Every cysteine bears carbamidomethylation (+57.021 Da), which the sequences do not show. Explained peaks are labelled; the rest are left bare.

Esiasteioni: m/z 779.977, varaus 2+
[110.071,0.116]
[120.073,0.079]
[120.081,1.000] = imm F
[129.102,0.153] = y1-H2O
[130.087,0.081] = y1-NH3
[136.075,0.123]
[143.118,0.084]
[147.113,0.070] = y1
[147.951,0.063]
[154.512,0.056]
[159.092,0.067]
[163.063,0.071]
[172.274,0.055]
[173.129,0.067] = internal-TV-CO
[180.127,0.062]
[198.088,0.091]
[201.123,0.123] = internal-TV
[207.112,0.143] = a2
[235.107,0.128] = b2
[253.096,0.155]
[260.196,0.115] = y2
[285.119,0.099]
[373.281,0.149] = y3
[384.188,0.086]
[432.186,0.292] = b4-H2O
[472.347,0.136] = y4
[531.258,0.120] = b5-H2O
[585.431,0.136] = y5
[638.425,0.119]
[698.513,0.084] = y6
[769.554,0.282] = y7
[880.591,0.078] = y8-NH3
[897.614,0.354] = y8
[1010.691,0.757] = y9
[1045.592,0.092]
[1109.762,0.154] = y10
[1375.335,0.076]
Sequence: FSNTVLQALLVLLK (confidence 0.90)
Formula: C74H127N17O19; Calculated mass: 1557.9494 Da; Bond coverage: 11 of 13; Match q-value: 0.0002; Protein match: Vesicle-fusing ATPase (NEMVEDRAFT_v1g171134, A7SJ74)

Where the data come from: The sample originates from Nematostella vectensis. The enzyme used for digestion was trypsin. How were the spectra acquired? On Q Exactive, using HCD.